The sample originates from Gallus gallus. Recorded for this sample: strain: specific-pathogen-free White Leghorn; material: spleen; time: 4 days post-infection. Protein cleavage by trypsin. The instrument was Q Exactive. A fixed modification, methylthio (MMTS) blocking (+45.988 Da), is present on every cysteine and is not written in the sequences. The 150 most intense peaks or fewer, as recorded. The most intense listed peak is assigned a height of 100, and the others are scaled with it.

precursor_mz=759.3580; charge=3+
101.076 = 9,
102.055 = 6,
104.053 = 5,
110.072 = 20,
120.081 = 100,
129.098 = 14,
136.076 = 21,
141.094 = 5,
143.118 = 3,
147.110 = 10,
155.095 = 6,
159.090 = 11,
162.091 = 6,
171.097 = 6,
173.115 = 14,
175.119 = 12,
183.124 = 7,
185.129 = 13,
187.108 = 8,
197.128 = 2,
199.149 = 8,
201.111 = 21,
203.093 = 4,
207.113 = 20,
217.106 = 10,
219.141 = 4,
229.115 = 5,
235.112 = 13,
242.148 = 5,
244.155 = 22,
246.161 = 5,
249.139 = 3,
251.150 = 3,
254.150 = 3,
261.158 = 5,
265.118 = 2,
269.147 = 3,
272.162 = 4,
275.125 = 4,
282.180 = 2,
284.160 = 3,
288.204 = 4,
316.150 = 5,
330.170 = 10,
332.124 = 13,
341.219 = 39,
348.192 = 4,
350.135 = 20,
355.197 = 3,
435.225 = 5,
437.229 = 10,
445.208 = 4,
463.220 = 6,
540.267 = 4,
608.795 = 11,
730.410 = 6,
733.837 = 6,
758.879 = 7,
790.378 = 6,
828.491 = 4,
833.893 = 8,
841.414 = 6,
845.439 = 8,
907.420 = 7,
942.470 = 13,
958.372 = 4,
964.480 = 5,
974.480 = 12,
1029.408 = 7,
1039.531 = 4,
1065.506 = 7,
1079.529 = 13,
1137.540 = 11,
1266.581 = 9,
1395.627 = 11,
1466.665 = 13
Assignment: FSDLFSLAEEYEDSSSKPPK (high)
Elemental formula: C102H150N22O37 | Calculated mass: 2275.0532 Da | Precursor error: -0.5 ppm | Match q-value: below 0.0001 | Protein match: Integrator complex subunit 3 (INTS3, A0A8V1AJV8) | Protein positions: 958-977 | Species: Gallus gallus | Precursor neutral mass: 2275.052 Da | Stretches of unproven order: F1-S2, S14-K17, P18-K20
Fragment annotation: 120.081 is imm(F), 341.219 is y3, 136.076 is imm(Y), 350.135 is b3, 207.113 is a2, 332.124 is b3-H2O, 185.129 is LA internal, 1466.665 is y13, 235.112 is b2, 974.480 is y9, 1395.627 is y12, 1137.540 is y10, 1266.581 is y11, 845.439 is y8, 833.893 is y15²⁺, 907.420 is y16²⁺, 790.378 is y14²⁺, 730.410 is y7, 102.055 is imm(E), 463.220 is b4, 733.837 is y13²⁺, 435.225 is a4, 261.158 is LF internal, 316.150 is SDL internal, 272.162 is SLA internal, 348.192 is LFS internal, 445.208 is b4-H2O, 254.150 is SLA-H2O internal